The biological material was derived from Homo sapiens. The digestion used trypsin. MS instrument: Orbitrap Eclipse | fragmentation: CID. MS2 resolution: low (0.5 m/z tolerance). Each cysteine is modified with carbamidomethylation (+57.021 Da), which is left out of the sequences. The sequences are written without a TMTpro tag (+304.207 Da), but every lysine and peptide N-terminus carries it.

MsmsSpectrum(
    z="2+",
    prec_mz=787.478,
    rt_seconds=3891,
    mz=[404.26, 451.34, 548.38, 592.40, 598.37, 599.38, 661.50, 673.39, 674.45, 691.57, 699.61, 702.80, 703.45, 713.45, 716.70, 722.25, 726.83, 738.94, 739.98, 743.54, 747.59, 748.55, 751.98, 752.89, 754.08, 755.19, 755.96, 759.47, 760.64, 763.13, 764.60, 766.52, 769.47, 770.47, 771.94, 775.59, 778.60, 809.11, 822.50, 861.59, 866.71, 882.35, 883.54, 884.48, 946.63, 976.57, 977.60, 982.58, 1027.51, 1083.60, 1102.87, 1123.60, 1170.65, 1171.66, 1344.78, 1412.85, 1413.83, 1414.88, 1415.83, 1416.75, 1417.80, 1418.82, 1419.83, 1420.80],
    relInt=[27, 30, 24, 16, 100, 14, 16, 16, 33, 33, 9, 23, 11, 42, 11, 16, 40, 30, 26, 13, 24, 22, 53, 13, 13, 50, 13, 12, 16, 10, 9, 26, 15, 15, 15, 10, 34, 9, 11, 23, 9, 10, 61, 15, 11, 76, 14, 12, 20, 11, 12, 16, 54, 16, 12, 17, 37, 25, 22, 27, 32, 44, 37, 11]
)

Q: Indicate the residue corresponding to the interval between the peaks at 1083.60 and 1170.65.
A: gap=87.05; residue=serine (S); residue mass=87.03

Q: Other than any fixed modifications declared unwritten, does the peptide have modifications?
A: No reportable modification.

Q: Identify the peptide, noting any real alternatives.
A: VSTVGIDFK
Confidence: firm, 99%

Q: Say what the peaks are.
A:
451.34  y1
598.37  y2
713.45  y3
883.54  y5
982.58  y6
1083.60  y7
1170.65  y8
404.26  b1
592.40  b3
691.57  b4
861.59  b6
976.57  b7
1123.60  b8
673.39  b4-H2O
778.60  p-H2O(2+)
599.38  y2 iso1
884.48  y5 iso1
977.60  b7 iso1
1171.66  y8 iso1

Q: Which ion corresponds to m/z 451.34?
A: The signal at m/z 451.34 is annotated y1: the last residue (K), charge 1+.

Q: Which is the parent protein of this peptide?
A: Ras-related protein Rab-3B (RAB3B, P20337), residues 52 to 60; it is shared, with other genes numbering 3.

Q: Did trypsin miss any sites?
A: None were missed.

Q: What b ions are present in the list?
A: b1, b3, b4, b6, b7 and b8.